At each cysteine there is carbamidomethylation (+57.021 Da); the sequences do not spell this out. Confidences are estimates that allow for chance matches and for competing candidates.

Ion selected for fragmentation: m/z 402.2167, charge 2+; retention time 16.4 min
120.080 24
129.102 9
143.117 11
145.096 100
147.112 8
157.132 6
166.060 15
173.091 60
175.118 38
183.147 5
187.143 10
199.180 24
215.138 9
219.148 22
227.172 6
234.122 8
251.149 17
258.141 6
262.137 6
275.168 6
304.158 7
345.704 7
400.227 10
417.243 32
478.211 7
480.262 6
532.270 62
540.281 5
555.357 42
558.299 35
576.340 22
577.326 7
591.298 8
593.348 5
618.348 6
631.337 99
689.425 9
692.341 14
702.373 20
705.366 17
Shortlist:
1) TAVDIER, very high
PTMs: none | Mass error: +0.5 ppm | Intensity explained: 52% | Bond coverage: 6 of 6 | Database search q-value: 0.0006 | Species: Caenorhabditis elegans | Residues the ladder does not order: none
Peaks accounted for:
* 145.096 = a2
* 173.091 = b2
* 175.118 = y1
* 304.158 = y2
* 417.243 = y3
* 532.270 = y4
* 631.337 = y5
* 702.373 = y6

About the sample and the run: The biological source of the sample is Caenorhabditis elegans. Sample conditions: material: embryos; treatment: heat stress (26 °C); extract: GFP-Trap immunoprecipitation. Enzymatic digestion was performed using trypsin. Instrument used: Orbitrap Exploris 480. Fragmentation used: HCD.